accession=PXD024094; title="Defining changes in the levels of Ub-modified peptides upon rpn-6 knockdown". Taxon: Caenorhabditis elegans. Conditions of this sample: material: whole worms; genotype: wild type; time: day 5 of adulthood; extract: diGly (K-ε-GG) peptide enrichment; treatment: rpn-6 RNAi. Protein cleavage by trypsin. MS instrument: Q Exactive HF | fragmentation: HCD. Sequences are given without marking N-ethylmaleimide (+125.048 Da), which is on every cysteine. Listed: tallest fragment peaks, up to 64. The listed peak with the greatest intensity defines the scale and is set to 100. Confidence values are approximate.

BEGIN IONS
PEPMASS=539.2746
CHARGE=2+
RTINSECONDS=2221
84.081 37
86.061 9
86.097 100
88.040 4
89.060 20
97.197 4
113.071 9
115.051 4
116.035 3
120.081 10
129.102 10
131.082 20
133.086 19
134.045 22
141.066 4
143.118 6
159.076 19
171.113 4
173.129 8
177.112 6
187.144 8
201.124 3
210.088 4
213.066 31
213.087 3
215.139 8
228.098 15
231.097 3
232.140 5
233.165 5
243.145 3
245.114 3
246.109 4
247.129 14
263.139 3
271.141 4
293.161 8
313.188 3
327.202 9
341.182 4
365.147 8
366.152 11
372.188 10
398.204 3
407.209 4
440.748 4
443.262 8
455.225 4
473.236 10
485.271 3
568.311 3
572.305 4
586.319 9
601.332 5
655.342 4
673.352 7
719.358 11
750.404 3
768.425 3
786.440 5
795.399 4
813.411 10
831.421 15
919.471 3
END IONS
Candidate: GTSLK(gg)ETID (99%)
Elemental formula: C44H76N12O19; Precursor mass error: -0.3 ppm; Matched intensity: 55%; Bond coverage: 6 of 8; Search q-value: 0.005; Source protein: Decapping nuclease (eol-1, A5JYX9); Location: 76-84; Peptide ends: one end was not made by the enzyme
Peak identities: 134.045 y1 | 247.129 y2 | 719.358 y5 | 919.471 y7 | 159.076 b2 | 246.109 b3 | 601.332 b5 | 831.421 b7 | 116.035 y1-H2O | 141.066 b2-H2O | 228.098 b3-H2O | 341.182 b4-H2O | 813.411 b7-H2O | 407.209 b7-H2O(2+) | 131.082 a2 | 173.129 SL-CO internal | 187.144 TI-CO internal | 201.124 SL internal | 213.087 ET-H2O internal | 215.139 TI internal | 231.097 ET internal | 372.188 K(gg)E internal | 443.262 SLK(gg) internal | 455.225 K(gg)ET-H2O internal | 473.236 K(gg)ET internal | 485.271 LK(gg)E internal | 572.305 SLK(gg)E internal | 586.319 LK(gg)ET internal | 86.097 L/I immonium | 88.040 D immonium